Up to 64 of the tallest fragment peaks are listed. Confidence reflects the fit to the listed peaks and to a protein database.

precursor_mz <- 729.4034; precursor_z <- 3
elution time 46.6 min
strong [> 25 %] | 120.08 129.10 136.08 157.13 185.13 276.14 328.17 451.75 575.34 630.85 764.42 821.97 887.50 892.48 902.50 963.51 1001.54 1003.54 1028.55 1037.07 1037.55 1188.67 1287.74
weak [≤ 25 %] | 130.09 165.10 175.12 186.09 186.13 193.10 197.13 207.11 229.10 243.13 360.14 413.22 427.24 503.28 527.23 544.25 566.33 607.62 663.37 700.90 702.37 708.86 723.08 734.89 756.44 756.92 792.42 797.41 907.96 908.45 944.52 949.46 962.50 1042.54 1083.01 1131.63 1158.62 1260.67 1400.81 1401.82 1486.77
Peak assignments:
a2	157.13
y1	175.12
b2	185.13
int. AN	186.09
y3-H2O++	186.13
int. NN	229.10
int. LE	243.13
int. PMV	328.17
int. NNM	360.14
b4	413.22
y7++	451.75
b5-NH3	527.23
b5	544.25
y9++	566.33
y4	575.34
y12++	700.90
y13-H2O++	756.44
y13-NH3++	756.92
y14++	821.97
y15++	887.50
y7	902.50
y16++	944.52
y17++	1001.54
y8	1003.54
y18-NH3++	1028.55
y18++	1037.07
b10-H2O	1037.55
y9	1131.63
y10	1188.67
y11	1287.74
y12	1400.81
y12 13C	1401.82
Candidate: IANNMLELVGKTPMVWLTR (99%)
Molecular formula: C98H164N26O26S2
Calculated mass: 2185.1752 Da
Precursor mass error: +6.0 ppm
Intensity explained: 61%
Source protein: Cysteine synthase (cysK, A0A4P6HJ67)
Residues: 3-21
Likely interfering peptide: FQPVMVPEPTVAQTMMILR (3+, m/z 730.05): b2 276.14, y5 663.37, b6 702.37, y6 764.42, y7 892.48

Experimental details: Sample details: material: cells; genotype: wild type; treatment: electron donor: methanol; dose: 20 mM; medium: sulfate basal medium with cobalt and vitamin B12; time: mid-exponential phase. Proteins were digested with trypsin. Note that the data were acquired on Orbitrap Exploris 480 with HCD fragmentation.